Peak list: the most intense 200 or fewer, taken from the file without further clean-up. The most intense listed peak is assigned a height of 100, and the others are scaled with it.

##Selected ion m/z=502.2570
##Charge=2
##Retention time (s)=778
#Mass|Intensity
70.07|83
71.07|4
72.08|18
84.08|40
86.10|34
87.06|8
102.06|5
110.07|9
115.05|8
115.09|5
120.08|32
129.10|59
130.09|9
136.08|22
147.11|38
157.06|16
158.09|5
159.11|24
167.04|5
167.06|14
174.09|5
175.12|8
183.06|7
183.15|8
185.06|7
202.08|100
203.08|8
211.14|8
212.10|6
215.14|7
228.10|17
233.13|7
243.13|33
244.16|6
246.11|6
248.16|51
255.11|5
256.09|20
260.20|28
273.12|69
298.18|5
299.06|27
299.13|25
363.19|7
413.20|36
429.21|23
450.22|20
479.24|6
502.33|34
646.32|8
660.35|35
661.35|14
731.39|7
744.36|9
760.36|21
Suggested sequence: SNAAPLSN[Deamidated]TK [very strong, 99%]
Share of listed intensity explained: 61%; Protein match: PHD finger protein 3 (PHF3, Q92576)
Peak assignments: 202.08 (b2); 70.07 (Imm-P); 273.12 (b3); 129.10 (y1-H2O); 248.16 (y2); 84.08 (Imm-K-NH3); 147.11 (y1); 413.20 (int. PLSN[Deamidated]); 660.35 (y6); 86.10 (Imm-L/I); 450.22 (y4); 256.09 (b3-NH3); 661.35 (y6 iso1); 130.09 (y1-NH3); 87.06 (Imm-N); 183.15 (int. PL-CO); 203.08 (b2 iso1); 211.14 (int. PL); 185.06 (b2-NH3); 363.19 (y3); 731.39 (y7); 298.18 (int. PLS); 255.11 (b3-H2O); 174.09 (a2); 71.07 (Imm-P iso1)

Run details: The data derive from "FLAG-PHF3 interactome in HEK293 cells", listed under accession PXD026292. The sample derives from Homo sapiens. The study identifies PHF3 as a reader of the phosphorylated RNA polymerase II C-terminal domain and a regulator of transcription and mRNA stability. This dataset maps the PHF3 interactome: FLAG-tagged PHF3 was transiently expressed in HEK293T cells and immunoprecipitated with anti-FLAG beads, with empty-vector immunoprecipitations as controls, across several independent experiments. Recorded for this sample: strain: HEK293T; material: cells (anti-FLAG immunoprecipitate); time: 48 h after transfection; extract: glycine eluate, trypsin digest. Digestion protease: trypsin. Instrument used: Q Exactive. Fragmentation used: HCD.